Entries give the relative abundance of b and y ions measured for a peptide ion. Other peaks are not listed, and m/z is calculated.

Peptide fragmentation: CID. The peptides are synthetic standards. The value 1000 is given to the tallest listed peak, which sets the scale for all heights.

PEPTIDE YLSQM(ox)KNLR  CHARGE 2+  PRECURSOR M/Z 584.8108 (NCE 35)
446.737;1000 (y7(2+))
892.467;490 (y7)
503.279;208 (y8(2+))
530.341;167 (y4)
277.155;135 (b2)
402.246;135 (y3)
677.376;135 (y5)
805.435;104 (y6)
767.376;52 (b6)
994.503;52 (b8)
364.187;42 (b3)
492.245;42 (b4)
639.281;42 (b5)
288.203;31 (y2)
403.221;31 (y6(2+))
175.119;21 (y1)
339.192;21 (y5(2+))
881.419;21 (b7)

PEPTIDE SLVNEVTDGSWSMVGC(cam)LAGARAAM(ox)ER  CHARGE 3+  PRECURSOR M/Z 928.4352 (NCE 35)
1071.480;1000 (y20(2+))
1121.014;550 (y21(2+))
963.443;370 (y18(2+))
1242.557;350 (y23(2+))
1020.956;320 (y19(2+))
891.416;240 (y16(2+))
1185.535;150 (y22(2+))
798.376;130 (y15(2+))
858.420;100 (b8)
754.860;80 (y14(2+))
1292.091;80 (y24(2+))
543.277;70 (b5)
642.346;70 (b6)
639.806;60 (y12(2+))
689.340;30 (y13(2+))
743.393;30 (b7)
877.431;30 (y8)
1002.474;30 (b10)
414.235;20 (b4)
439.219;20 (y8(2+))
915.442;20 (b9)
1131.536;20 (b22(2+))
1275.585;20 (b12)
1305.093;20 (b25(2+))
820.409;10 (y7)
1061.552;10 (y10)
1096.017;10 (b21(2+))
1167.054;10 (b23(2+))
1278.604;10 (y12)

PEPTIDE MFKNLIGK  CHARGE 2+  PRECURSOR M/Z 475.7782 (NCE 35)
672.440;1000 (y6)
544.345;480 (y5)
819.509;480 (y7)
410.258;380 (y7(2+))
747.422;300 (b6)
204.134;270 (y2)
430.302;250 (y4)
279.116;200 (b2)
336.724;180 (y6(2+))
804.444;180 (b7)
317.218;170 (y3)
521.254;160 (b4)
147.113;100 (y1)
634.338;90 (b5)
261.131;80 (b4(2+))
407.211;80 (b3)
374.215;60 (b6(2+))
402.725;60 (b7(2+))
317.673;50 (b5(2+))
215.655;20 (y4(2+))
272.676;10 (y5(2+))

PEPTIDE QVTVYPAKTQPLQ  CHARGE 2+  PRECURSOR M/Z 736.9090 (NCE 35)
882.504;1000 (y8)
1045.568;460 (y9)
1116.605;230 (b10)
591.314;220 (b5)
663.874;210 (b12(2+))
607.332;180 (b11(2+))
357.213;170 (y3)
1326.742;150 (b12)
1245.684;130 (y11)
393.229;90 (y7(2+))
714.414;90 (y6)
988.546;80 (b9)
485.272;70 (y4)
1144.636;70 (y10)
428.250;60 (b4)
523.287;60 (y9(2+))
623.346;50 (y11(2+))
672.880;50 (y12(2+))
586.320;40 (y5)
887.499;40 (b8)
228.134;30 (b2)
329.182;30 (b3)
357.711;30 (y6(2+))
688.366;30 (b6)
785.452;30 (y7)
441.756;20 (y8(2+))
572.822;20 (y10(2+))
759.404;20 (b7)
260.160;10 (y2)
558.806;10 (b10(2+))

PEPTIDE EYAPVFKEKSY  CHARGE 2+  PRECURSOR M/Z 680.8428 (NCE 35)
997.535;1000 (y8)
499.271;820 (y8(2+))
534.790;560 (y9(2+))
590.306;390 (b10(2+))
801.414;380 (y6)
1092.572;180 (b9)
654.346;160 (y5)
526.251;150 (y4)
1068.572;130 (y9)
269.113;110 (y2)
293.113;110 (b2)
616.322;90 (y10(2+))
900.483;80 (y7)
364.150;60 (b3)
397.208;50 (y3)
964.477;50 (b8)
482.742;40 (b8(2+))
546.790;40 (b9(2+))
707.340;40 (b6)
560.271;30 (b5)
418.221;20 (b7(2+))
450.745;20 (y7(2+))
835.435;20 (b7)
401.211;10 (y6(2+))
1179.604;10 (b10)

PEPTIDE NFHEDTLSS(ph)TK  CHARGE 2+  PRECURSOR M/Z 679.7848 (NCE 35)
549.229;1000 (y9(2+))
643.247;180 (b5)
615.275;160 (y5)
857.379;130 (b7)
399.178;120 (b3)
831.350;110 (y7)
716.323;100 (y6)
960.392;100 (y8)
1097.451;100 (y9)
528.220;80 (b4)
248.160;40 (y2)
502.191;40 (y4)
944.411;40 (b8)
262.119;30 (b2)
415.159;30 (y3)
744.295;30 (b6)
416.178;20 (y7(2+))
429.193;10 (b7(2+))
556.208;10 (b9(2+))